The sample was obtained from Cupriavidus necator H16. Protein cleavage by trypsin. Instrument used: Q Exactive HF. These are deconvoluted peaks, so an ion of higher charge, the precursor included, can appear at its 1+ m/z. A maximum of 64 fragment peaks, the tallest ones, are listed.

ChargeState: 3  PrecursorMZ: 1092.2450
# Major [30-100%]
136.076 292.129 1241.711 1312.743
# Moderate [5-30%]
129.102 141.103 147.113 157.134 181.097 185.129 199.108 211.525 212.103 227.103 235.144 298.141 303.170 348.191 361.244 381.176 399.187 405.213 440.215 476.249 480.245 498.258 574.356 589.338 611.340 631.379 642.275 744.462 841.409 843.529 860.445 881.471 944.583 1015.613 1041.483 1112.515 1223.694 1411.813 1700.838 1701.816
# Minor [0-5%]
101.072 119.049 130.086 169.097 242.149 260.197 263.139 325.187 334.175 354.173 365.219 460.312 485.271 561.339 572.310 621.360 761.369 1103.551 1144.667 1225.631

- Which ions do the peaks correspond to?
  - immonium Q, 101.072
- y1-H2O, 129.102
- y1-NH3, 130.086
- immonium Y, 136.076
- internal AP-CO, 141.103
- y1, 147.113
- a2, 157.134
- internal AP, 169.097
- b2, 185.129
- internal PE-CO, 199.108
- internal PN, 212.103
- internal PE, 227.103
- internal YV-CO, 235.144
- internal QL, 242.149
- y2, 260.197
- internal YV, 263.139
- internal YQ, 292.129
- internal APE, 298.141
- internal PNI, 325.187
- internal AYV, 334.175
- b3, 348.191
- y3, 361.244
- internal PEAT, 399.187
- internal LYQ, 405.213
- internal PNID, 440.215
- y4, 460.312
- b4, 476.249
- internal PEATV, 498.258
- a5, 561.339
- b5-NH3, 572.310
- y5, 574.356
- b5, 589.338
- internal PEATVI, 611.340
- y12²⁺, 621.360
- y6, 631.379
- internal PNIDSD, 642.275
- y7, 744.462
- y8, 843.529
- b8, 860.445
- y9, 944.583
- y10, 1015.613
- y11, 1144.667
- y12-H2O, 1223.694
- y12, 1241.711
- y14, 1411.813
- b16, 1700.838

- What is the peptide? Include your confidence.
  ALYQLGDVKPNIDSDAYVAPEATVIGNVTLK, probability 0.99

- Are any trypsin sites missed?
  There are none.

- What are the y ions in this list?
  y1, y2, y3, y4, y5, y6, y7, y8, y9, y10, y11, y12 and y14.

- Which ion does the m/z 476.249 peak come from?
  Peak m/z 476.249 -> b4: the first 4 residues (ALYQ), charge 1+.